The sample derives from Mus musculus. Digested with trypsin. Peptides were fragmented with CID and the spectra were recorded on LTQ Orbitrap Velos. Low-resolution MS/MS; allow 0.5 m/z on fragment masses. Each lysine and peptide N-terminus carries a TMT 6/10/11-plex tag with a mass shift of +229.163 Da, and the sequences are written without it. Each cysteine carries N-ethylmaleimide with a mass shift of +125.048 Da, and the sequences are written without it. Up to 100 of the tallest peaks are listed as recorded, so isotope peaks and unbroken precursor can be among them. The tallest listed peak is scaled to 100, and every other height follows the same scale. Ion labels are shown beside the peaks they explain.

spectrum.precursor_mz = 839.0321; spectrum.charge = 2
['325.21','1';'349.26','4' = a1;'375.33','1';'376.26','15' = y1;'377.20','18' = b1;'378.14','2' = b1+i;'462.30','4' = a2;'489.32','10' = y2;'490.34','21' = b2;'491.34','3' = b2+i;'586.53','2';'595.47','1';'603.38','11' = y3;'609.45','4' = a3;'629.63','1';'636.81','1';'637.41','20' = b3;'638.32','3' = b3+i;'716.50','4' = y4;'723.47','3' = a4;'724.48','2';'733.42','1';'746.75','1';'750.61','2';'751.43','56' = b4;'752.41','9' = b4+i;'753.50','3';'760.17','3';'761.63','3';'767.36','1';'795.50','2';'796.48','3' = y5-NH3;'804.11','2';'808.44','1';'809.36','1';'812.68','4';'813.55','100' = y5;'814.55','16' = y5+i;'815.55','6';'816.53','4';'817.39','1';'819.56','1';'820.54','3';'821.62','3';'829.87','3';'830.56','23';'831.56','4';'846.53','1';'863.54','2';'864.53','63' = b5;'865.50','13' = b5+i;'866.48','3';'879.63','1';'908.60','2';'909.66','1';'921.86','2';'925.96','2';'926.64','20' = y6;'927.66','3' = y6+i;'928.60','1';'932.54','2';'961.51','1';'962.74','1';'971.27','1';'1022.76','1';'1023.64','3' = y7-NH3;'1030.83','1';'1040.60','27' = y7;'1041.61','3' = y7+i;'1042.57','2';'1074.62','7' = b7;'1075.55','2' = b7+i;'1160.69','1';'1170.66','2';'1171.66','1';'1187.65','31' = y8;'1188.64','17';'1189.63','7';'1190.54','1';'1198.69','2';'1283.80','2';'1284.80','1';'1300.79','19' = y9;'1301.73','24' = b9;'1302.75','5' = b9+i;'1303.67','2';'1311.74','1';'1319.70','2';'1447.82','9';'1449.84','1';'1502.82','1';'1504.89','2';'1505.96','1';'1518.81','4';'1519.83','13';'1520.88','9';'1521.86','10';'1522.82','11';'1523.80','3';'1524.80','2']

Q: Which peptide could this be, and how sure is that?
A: FLFNLPLNIK (99%)

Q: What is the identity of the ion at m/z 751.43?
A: m/z 751.43 is b4: the first 4 residues (FLFN), charge 1+.

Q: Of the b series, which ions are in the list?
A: b1, b2, b3, b4, b5, b7 and b9.